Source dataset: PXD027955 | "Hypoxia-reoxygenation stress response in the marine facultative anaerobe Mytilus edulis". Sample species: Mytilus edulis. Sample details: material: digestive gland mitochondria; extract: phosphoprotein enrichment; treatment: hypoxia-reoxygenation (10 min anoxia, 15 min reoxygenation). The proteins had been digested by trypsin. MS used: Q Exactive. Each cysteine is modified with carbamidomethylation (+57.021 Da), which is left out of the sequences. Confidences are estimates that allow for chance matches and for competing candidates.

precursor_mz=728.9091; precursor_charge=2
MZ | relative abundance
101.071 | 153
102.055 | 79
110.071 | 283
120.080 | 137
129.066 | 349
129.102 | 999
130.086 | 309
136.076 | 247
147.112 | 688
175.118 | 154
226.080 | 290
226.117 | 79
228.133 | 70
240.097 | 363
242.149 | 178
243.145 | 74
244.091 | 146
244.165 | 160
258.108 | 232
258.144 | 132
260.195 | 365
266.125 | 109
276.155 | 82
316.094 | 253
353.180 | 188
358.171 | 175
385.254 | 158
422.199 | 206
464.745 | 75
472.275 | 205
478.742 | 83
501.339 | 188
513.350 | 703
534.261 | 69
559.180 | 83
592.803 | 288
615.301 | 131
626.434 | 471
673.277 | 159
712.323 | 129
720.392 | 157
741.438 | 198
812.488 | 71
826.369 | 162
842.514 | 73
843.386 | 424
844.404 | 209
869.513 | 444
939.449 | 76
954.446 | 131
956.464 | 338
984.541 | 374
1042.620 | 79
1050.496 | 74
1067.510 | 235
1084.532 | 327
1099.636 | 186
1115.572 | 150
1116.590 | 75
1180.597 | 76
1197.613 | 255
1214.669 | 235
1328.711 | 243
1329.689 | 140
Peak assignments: y1+ at 147.112, y2+ at 260.195, y4+ at 501.339, y9+ at 1042.620, y10+ at 1099.636, y11+ at 1214.669, y12+ at 1328.711, b2+ at 243.145, b3+ at 358.171, b6+ at 615.301, b8+ at 843.386, b8++ at 422.199, b9++ at 478.742, b10+ at 1084.532, b11+ at 1197.613, y1-H2O+ at 129.102, y1-NH3+ at 130.086, b2-NH3+ at 226.117, b7-NH3+ at 712.323, b8-NH3+ at 826.369, b9-NH3+ at 939.449, b10-NH3+ at 1067.510, b10-NH3++ at 534.261, b11-NH3+ at 1180.597, precursor-NH3++ at 720.392, GSL internal at 258.144, imm(Q) at 101.071
Best candidate: KNDGSLNNIQIIK (very strong)
Elemental formula: C62H109N19O21
Share of listed intensity explained: 45%
Order not fixed by the main ion series: S5-L6